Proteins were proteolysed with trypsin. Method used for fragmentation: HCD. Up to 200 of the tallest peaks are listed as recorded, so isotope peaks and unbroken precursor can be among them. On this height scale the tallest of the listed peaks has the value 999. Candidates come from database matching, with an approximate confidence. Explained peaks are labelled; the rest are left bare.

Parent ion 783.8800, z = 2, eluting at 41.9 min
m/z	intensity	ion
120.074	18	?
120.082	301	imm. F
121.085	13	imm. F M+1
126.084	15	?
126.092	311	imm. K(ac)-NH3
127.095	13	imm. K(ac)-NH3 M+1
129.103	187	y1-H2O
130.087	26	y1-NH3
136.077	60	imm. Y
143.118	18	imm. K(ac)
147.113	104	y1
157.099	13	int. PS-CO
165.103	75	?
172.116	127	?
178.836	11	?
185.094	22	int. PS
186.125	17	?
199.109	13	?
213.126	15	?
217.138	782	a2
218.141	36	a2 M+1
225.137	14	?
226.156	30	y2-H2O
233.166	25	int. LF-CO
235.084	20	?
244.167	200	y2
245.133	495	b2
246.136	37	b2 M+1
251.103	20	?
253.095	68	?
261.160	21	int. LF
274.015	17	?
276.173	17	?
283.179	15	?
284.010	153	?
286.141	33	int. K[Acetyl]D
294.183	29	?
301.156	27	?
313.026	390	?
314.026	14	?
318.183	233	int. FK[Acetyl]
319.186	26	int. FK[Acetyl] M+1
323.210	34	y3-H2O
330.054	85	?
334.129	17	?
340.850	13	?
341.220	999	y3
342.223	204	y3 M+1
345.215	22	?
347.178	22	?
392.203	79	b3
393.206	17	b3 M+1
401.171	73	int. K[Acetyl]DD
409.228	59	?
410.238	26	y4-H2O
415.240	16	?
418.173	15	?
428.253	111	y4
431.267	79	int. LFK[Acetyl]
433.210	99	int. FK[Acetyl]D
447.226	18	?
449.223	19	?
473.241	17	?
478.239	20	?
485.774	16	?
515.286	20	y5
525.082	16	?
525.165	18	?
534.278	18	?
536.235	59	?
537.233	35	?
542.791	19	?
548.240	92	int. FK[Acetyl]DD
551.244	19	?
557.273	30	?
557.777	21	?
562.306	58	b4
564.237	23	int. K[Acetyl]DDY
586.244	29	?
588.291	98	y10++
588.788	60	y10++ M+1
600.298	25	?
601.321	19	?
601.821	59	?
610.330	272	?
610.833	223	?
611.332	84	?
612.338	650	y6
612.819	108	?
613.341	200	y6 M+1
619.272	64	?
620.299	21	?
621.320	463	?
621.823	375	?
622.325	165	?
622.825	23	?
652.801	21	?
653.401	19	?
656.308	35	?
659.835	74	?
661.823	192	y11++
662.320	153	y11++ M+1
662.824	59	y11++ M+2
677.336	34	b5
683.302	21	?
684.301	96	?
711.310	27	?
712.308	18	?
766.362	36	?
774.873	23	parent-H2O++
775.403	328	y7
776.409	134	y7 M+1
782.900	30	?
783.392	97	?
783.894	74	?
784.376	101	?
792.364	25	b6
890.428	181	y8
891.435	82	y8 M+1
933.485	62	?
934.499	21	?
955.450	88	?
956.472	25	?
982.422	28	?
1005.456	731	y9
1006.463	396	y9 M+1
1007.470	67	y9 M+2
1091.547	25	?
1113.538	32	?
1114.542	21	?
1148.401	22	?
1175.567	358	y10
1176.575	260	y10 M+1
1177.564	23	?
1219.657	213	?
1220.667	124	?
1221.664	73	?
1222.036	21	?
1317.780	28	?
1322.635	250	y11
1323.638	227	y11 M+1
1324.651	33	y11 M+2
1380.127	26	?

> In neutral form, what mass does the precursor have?
The value is 1565.745 Da, the product of (m/z − 1.00728) and 2.

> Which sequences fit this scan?
MLFK[Acetyl]DDYPSSPPK [0.99]

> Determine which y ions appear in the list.
y1, y2, y3, y4, y5, y6, y7, y8, y9, y10 and y11.

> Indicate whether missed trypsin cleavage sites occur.
None were missed.

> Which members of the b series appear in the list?
b2, b3, b4, b5 and b6.